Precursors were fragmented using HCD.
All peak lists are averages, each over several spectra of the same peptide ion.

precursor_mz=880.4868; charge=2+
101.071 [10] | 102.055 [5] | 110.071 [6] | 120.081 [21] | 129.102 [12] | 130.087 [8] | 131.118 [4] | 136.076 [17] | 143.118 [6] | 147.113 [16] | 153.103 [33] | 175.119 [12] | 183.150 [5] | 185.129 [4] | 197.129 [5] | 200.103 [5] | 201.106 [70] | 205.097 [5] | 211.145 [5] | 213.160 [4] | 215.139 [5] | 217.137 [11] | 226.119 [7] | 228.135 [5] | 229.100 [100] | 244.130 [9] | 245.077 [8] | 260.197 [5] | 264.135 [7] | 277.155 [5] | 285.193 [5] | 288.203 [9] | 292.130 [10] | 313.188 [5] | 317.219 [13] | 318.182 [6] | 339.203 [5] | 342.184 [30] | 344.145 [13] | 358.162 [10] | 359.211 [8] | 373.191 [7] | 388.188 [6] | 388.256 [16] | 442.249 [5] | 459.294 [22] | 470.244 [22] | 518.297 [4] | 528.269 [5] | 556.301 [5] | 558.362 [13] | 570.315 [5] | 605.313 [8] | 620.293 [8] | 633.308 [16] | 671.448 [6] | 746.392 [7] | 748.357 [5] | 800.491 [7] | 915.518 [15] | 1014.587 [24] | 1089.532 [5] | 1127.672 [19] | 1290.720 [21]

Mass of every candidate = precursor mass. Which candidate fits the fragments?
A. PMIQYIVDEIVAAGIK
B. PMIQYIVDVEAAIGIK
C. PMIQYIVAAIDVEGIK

Answer: A

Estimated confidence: 99%
Assignments: b2 229.100, a2 201.106, b3 342.184, y10 1014.587, b4 470.244, y5 459.294, y12 1290.720, y11 1127.672, immonium Y 136.076, y1 147.113, y4 388.256, b5 633.308, y9 915.518, y6 558.362, int. VDE 344.145, y3 317.219, y1-18 129.102, int. QY 292.130, int. DEI 358.162, immonium Q 101.071, y1-17 130.087, int. DE 245.077, a5 605.313, y8 800.491, int. QY-28 264.135, b6 746.392, int. MIQ 373.191, y7 671.448, int. YI 277.155, immonium E 102.055, y2 260.197, b9 1089.532, int. AAGI 313.188, a4 442.249, int. AAG 200.103, int. IQYI 518.297, int. IV 213.160